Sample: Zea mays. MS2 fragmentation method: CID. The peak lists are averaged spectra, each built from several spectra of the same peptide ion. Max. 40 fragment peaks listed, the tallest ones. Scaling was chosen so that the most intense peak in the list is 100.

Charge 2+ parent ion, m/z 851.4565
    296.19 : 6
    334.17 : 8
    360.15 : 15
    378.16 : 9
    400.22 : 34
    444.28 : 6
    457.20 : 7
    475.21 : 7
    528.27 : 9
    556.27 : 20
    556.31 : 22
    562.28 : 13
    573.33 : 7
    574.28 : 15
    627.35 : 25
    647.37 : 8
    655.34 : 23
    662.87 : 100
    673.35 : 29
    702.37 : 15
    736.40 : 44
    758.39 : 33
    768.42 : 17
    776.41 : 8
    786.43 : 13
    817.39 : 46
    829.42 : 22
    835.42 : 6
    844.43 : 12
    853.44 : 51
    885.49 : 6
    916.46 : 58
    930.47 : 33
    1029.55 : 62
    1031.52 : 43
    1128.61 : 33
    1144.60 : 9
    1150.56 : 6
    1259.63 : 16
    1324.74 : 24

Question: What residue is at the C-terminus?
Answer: Arginine (R).

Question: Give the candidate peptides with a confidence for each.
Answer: ETFPVVLVDEEGIVR
Probability: 0.99
Other candidates: n/a

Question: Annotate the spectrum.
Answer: 296.19 is int. PVV | 360.15 is b3-H2O | 378.16 is b3 | 444.28 is y4 | 457.20 is b4-H2O | 475.21 is b4 | 556.27 is b5-H2O | 573.33 is y5 | 574.28 is b5 | 655.34 is b6-H2O | 662.87 is y12^2+ | 673.35 is b6 | 702.37 is y6 | 736.40 is y13^2+ | 768.42 is b7-H2O | 786.43 is b7 | 817.39 is y7 | 885.49 is b8 | 916.46 is y8 | 1029.55 is y9 | 1128.61 is y10 | 1324.74 is y12

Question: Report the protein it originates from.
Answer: Photosystem II CP47 reaction center protein (psbB, P05641), residues 364 to 378.

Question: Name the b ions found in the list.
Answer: b3, b4, b5, b6, b7 and b8.